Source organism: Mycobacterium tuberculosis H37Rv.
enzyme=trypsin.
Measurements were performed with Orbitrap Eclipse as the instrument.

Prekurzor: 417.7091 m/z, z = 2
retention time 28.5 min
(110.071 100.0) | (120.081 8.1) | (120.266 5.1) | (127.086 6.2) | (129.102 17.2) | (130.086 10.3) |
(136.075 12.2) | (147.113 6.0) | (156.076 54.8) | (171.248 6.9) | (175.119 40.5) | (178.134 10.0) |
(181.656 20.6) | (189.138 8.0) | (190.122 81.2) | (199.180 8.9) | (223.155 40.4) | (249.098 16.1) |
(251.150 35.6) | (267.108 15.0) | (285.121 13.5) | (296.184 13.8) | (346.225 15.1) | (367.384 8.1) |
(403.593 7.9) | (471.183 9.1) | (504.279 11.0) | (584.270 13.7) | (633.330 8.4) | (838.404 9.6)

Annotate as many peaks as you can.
{"156.076": "y1", "285.121": "y2", "471.183": "y4", "584.270": "y5", "251.150": "b2", "267.108": "y2-H2O", "346.225": "b3-H2O", "223.155": "a2", "110.071": "imm. H"}

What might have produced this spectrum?
* HLLGEEH [strong]

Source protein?
Putative aminoglycoside phosphotransferase (Rv3168, P9WI99), residues 372 to 378.

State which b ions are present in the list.
b2.

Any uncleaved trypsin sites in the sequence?
It has none.

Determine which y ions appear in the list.
y1, y2, y4 and y5.